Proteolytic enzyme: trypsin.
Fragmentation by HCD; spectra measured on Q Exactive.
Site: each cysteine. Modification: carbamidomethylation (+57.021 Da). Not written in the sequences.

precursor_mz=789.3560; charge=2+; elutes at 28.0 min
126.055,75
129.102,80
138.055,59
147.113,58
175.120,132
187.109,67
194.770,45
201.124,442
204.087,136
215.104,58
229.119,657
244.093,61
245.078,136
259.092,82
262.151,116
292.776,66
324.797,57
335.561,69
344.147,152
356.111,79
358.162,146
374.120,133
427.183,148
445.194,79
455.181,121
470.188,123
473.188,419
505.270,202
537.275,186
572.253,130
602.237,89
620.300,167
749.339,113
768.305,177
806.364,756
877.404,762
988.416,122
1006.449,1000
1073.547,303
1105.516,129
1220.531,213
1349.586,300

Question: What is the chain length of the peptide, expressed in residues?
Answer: It contains 15 residues.

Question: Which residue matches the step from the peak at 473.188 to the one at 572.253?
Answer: gap=99.065; residue=valine (V); residue mass=99.068

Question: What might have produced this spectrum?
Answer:
#1 VEEDVEAGEDSGVSR, probability 0.99

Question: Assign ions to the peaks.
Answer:
m/z 1006.449: y10
m/z 877.404: y9
m/z 806.364: y8
m/z 229.119: b2
m/z 201.124: a2
m/z 473.188: b4
m/z 1349.586: y13
m/z 1220.531: y12
m/z 505.270: y5
m/z 620.300: y6
m/z 344.147: int. EDV
m/z 358.162: b3
m/z 245.078: int. ED
m/z 374.120: int. EED
m/z 175.120: y1
m/z 572.253: b5
m/z 1105.516: y11
m/z 455.181: b4-H2O
m/z 262.151: y2
m/z 749.339: y7
m/z 259.092: int. EE
m/z 445.194: a4
m/z 356.111: int. EED-H2O
m/z 187.109: int. VS
m/z 215.104: int. DV